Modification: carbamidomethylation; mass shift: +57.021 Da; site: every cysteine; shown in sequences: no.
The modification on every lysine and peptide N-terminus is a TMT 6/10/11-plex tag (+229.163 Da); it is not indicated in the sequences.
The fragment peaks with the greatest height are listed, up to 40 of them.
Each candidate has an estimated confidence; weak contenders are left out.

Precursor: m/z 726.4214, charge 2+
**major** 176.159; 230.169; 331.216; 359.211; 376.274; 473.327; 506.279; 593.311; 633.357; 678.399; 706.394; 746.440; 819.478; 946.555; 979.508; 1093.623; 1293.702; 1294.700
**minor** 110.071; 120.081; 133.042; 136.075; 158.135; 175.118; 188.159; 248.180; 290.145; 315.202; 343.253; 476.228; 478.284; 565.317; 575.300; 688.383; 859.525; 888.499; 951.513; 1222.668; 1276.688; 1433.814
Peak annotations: y2 = 473.327 | cleaved tag = 230.169 | b1 = 359.211 | b3 = 593.311 | b4 = 706.394 | y3 = 633.357 | b5 = 819.478 | y1 = 376.274 | b6 = 979.508 | y4 = 746.440 | a1 = 331.216 | b2 = 506.279 | y7 = 1093.623 | a4 = 678.399 | y6 = 946.555 | a6 = 951.513 | b4-18 = 688.383 | a2 = 478.284 | y5 = 859.525 | a3 = 565.317 | imm. F = 120.081 | b3-18 = 575.300 | imm. C(cam) = 133.042
Possible identities: {"EFSIICPK": "high, 99%"}
Modified residues: only the fixed ones; Precursor error: +1.6 ppm; Matched intensity: 76%; Backbone bonds with an ion: 7 of 7; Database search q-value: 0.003; Precursor neutral mass: 1450.828 Da; Termini: one end was not made by the enzyme

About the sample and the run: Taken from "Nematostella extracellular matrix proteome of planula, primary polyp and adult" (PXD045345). Organism: Nematostella vectensis. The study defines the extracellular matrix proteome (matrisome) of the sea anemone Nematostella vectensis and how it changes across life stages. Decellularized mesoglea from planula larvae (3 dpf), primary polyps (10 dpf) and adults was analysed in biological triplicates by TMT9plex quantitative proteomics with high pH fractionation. Sample details: material: decellularized mesoglea (extracellular matrix). The proteins underwent trypsin digestion. Measurements were performed with Q Exactive as the instrument.